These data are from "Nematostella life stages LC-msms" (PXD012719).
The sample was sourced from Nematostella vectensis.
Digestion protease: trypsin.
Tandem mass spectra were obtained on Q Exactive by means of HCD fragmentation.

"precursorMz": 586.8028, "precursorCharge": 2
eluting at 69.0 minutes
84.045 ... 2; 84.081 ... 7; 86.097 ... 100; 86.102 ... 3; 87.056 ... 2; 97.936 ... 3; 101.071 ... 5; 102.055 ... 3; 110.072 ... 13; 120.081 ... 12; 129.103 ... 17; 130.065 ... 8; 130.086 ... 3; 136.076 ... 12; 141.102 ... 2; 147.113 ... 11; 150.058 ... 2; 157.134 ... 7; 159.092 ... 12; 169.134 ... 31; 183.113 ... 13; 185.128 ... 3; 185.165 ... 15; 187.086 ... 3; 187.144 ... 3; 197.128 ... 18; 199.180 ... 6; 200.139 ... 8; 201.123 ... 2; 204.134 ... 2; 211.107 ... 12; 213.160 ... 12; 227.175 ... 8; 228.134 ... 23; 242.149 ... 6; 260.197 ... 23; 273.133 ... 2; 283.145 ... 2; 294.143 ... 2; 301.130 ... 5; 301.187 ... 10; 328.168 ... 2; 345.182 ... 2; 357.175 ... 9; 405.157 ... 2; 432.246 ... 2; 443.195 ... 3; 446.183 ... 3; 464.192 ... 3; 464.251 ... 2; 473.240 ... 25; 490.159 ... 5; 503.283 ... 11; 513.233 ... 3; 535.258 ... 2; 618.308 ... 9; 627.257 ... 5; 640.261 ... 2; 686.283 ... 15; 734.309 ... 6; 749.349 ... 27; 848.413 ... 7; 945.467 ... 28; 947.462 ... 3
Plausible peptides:
1) INPVMDAGDIK - 99%
Share of listed intensity explained: 62%; Cleavages seen: 8 of 10; Protein match: Orn/DAP/Arg decarboxylase 2 N-terminal domain-containing protein (NEMVEDRAFT_v1g237274, A7SHW6); Species: Nematostella vectensis; Neutral mass: 1171.591 Da; Stretches of unproven order: I1-N2, G8-D9
Peak labels: {"y_1 +K": 147.113, "y_2 +I": 260.197, "y_4 +GD": 432.246, "y_5 +A": 503.283, "y_6 +D": 618.308, "y_7 +M": 749.349, "y_8 +V": 848.413, "y_9 +P": 945.467, "y_9++": 473.240, "b_2 +IN": 228.134, "y_1-H2O": 129.103, "y_1-NH3": 130.086, "b_2-NH3": 211.107, "a_2": 200.139, "int PV-CO": 169.134, "int PV": 197.128, "int PVM": 328.168, "int AGDI": 357.175, "int PVMD": 443.195, "Imm-K-NH3": 84.081, "Imm-L/I": 86.097, "Imm-N": 87.056}